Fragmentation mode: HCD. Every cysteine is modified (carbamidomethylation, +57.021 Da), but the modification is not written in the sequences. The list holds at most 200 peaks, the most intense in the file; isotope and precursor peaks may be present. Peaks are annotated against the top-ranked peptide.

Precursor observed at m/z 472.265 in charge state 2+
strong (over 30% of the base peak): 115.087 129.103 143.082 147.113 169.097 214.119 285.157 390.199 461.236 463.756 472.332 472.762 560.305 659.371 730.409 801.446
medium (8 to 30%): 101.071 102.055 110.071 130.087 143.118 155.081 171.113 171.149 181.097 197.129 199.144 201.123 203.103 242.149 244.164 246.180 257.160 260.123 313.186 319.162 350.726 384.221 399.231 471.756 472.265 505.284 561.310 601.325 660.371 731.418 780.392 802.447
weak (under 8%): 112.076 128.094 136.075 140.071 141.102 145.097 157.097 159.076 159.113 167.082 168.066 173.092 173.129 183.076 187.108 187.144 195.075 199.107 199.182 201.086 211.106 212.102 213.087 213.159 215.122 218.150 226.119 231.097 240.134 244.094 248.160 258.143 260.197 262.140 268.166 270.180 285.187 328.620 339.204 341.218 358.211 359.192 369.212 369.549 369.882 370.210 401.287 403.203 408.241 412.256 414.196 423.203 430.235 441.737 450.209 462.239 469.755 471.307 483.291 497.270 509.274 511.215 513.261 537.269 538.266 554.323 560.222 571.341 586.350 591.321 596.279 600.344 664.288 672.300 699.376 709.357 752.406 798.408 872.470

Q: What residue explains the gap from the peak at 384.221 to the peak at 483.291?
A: The observed gap, 99.070, agrees with the residue mass of valine (V), 99.068.

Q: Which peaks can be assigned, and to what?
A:
147.113 y1
262.140 y2
319.162 y3
390.199 y4
461.236 y5
560.305 y6
659.371 y7
730.409 y8
801.446 y9
143.082 b2
214.119 b3
285.157 b4
384.221 b5
483.291 b6
129.103 y1-H2O
130.087 y1-NH3
115.087 a2
257.160 a4
472.265 prec^2+
143.118 internal-AV-CO
171.113 internal-AV
171.149 internal-VV-CO
199.144 internal-VV
242.149 internal-AAV
244.094 internal-AGD
270.180 internal-AVV
313.186 internal-AAAV
341.218 internal-AAVV
215.122 b3 M+1
462.239 y5 M+1
561.310 y6 M+1
660.371 y7 M+1
731.418 y8 M+1
802.447 y9 M+1

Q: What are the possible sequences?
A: AAAAVVAAGDK
Confidence in the match: firm

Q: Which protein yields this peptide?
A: Poly(U)-binding-splicing factor PUF60 (PUF60, Q9UHX1), residues 22 to 32.

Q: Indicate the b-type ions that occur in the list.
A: b2, b3, b4, b5 and b6.